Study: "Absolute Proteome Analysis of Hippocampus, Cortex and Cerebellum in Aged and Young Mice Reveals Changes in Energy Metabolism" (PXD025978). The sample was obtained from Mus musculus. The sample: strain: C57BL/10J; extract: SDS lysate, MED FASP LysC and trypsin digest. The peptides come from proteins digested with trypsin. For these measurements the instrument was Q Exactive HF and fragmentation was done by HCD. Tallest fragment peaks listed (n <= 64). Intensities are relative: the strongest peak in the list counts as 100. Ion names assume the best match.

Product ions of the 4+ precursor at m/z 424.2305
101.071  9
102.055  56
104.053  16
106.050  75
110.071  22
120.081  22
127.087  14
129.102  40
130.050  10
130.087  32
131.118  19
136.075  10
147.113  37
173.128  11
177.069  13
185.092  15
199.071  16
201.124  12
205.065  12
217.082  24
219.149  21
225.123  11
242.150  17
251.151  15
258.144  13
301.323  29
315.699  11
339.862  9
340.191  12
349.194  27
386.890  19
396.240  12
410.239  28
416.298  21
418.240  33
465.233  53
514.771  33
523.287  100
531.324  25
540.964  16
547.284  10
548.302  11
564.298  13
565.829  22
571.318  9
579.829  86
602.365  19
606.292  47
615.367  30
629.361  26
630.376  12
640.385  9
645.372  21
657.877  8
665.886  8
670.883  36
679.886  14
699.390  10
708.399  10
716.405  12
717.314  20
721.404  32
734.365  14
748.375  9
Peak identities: [(106.050, "y1 +S"), (410.239, "b6^2+"), (523.287, "b8^2+ +PE"), (349.194, "b8^3+"), (579.829, "b9^2+ +L"), (386.890, "b9^3+"), (629.361, "b10^2+ +V"), (679.886, "b11^2+ +T"), (217.082, "y2-H2O"), (514.771, "b8-NH3^2+"), (571.318, "b9-NH3^2+"), (670.883, "b11-H2O^2+"), (721.404, "b12-H2O^2+"), (101.071, "imm(Q)"), (102.055, "imm(E)"), (110.071, "imm(H)")]
Best match: RQQLRHPELVTTES, 90%
Mods: none
Intensity explained: 41%
Backbone bonds with an ion: 6 of 13
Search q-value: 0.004
From protein: SEC14 domain and spectrin repeat-containing protein 1 (Sestd1, Q80UK0)
Protein positions: 683-696
Taxon: Mus musculus
Residues the ladder does not order: R1-H6, P7-E8, T12-E13